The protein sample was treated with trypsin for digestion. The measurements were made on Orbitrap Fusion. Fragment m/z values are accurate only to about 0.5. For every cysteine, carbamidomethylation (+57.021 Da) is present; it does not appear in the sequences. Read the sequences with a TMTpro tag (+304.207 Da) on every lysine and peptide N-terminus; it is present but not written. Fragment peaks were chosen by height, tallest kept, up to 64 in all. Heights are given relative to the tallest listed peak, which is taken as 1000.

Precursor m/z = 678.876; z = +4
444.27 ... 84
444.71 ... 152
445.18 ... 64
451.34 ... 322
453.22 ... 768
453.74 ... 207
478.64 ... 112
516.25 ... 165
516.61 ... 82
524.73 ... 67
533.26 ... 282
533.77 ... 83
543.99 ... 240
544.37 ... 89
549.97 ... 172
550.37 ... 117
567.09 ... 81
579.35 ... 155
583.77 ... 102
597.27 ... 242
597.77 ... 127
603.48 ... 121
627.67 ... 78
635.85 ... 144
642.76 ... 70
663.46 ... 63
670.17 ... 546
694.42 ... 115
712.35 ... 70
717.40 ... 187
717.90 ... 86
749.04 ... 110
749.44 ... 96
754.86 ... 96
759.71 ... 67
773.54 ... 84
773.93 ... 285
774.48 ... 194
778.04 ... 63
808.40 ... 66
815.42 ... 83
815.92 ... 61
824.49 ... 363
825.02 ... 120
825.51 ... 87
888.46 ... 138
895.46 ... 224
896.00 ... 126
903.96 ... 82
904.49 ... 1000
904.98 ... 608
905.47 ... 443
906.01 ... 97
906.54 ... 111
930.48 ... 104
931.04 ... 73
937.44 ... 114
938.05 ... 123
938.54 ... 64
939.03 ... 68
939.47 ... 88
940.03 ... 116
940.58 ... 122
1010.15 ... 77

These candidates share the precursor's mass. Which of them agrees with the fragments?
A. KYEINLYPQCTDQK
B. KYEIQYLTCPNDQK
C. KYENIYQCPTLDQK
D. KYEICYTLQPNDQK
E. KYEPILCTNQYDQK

B

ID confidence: 99%
Labelled peaks: [(451.34, "y1+"), (453.22, "y5++"), (579.35, "y2+"), (583.77, "y7++"), (694.42, "y3+"), (717.40, "b6++"), (773.93, "b7++"), (808.40, "y4+"), (824.49, "b8++"), (888.46, "y5-NH3+"), (904.49, "b9++"), (1010.15, "b11++")]